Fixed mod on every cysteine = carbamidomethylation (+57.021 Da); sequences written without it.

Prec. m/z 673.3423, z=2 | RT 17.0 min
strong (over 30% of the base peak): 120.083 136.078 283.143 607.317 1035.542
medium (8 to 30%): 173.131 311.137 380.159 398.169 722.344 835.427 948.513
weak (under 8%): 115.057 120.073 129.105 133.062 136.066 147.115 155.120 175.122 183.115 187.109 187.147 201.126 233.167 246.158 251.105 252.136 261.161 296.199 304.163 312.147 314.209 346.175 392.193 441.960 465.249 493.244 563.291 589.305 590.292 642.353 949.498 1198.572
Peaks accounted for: y2 at 246.158 | y5 at 607.317 | y5 2+ at 304.163 | y6 at 722.344 | y7 at 835.427 | y8 at 948.513 | y9 at 1035.542 | b2 at 311.137 | b3 at 398.169 | y3-NH3 at 392.193 | y5-H2O at 589.305 | y5-NH3 at 590.292 | b3-H2O at 380.159 | b4-H2O at 493.244 | a2 at 283.143
Match: FYSLLDPTYAR
Est. probability: 99%
Calculated monoisotopic mass: 1344.6714 Da; Matched intensity: 65%; Bond coverage: 6 of 10; Protein's organism: Dictyostelium discoideum; Observed mass: 1344.670 Da; Residues whose order the peaks leave open: F1-Y2, P7-Y9, A10-R11

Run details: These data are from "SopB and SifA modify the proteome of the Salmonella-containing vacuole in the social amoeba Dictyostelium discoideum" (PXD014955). Species in the dataset: Dictyostelium discoideum and Salmonella enterica subsp. enterica serovar Typhimurium str. 14028S. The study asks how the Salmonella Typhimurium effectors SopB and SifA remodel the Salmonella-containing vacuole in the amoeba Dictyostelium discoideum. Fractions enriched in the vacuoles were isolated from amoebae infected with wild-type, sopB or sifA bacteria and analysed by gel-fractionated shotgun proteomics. Sample details: fraction: gel slice 3. Protease: trypsin. Fragmentation by HCD; spectra measured on Q Exactive.